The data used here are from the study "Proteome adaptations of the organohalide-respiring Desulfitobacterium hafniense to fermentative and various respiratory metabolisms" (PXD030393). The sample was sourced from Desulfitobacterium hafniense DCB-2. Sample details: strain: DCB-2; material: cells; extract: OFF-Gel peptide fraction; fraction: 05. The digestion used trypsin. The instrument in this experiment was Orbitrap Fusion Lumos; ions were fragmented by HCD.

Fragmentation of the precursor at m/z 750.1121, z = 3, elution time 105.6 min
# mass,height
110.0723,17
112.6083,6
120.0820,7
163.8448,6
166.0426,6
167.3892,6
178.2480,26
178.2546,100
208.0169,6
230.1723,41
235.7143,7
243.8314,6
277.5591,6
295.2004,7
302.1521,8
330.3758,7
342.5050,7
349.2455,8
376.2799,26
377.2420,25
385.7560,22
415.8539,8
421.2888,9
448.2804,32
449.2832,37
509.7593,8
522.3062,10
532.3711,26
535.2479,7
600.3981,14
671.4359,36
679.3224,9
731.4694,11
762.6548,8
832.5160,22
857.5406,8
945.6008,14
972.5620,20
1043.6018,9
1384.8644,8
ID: [TMT6plex]-TIGVAVSDAM[Oxidation]LLTAQGVK[TMT6plex]
ID confidence: firm
Alternative assignments: none close
Mods: a TMT 6/10/11-plex tag on the N-terminus, oxidation on M10 and a TMT 6/10/11-plex tag on K18; Error: +10.3 ppm; Matched intensity: 35%; Backbone bonds with an ion: 10 of 17; Organism: Desulfitobacterium hafniense; Residues whose order the peaks leave open: T1-V4, V6-S7, M10-L11, A14-Q15, G16-V17
Assignments: [(230.1723, "cleaved tag"), (376.2799, "y1"), (532.3711, "y3"), (600.3981, "b4"), (671.4359, "b5"), (731.4694, "y5"), (832.5160, "y6"), (857.5406, "b7"), (945.6008, "y7"), (972.5620, "b8"), (1043.6018, "b9")]